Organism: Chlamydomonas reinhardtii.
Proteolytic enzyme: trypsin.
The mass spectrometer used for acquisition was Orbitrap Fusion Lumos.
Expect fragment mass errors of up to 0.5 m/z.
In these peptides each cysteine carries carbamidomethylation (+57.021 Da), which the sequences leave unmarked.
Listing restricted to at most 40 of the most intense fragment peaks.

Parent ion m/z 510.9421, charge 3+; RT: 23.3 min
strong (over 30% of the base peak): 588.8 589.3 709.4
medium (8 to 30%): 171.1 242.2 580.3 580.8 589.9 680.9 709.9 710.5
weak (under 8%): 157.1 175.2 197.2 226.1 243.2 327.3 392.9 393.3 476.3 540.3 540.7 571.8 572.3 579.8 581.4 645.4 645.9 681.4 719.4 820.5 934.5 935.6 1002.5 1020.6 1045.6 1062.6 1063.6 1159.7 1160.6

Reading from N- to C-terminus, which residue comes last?
R = arginine.

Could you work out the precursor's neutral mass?
That works out to 1529.804 Da: (m/z − 1.00728) × 3.

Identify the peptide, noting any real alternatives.
LGAIPQNTNYQRR - 99%

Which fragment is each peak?
588.8 y9++, 709.4 y12++, 171.1 b2, 242.2 b3, 580.3 b6, 680.9 y11++, 934.5 y7-NH3, 645.4 y10++, 540.3 y8++, 175.2 y1, 157.1 y1-H2O, 327.3 a4, 935.6 y7-NH3 iso1, 476.3 y7++, 1159.7 y9-NH3, 579.8 y9-H2O++, 719.4 y5-NH3, 820.5 y6-NH3, 1062.6 y8-NH3

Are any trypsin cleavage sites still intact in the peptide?
Uncut after R12; total 1.

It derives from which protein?
Pherophorin domain-containing protein (CHLRE_06g258800v5, A0A2K3DMI5), residues 578 to 590 (not unique: other genes encoding it, 1).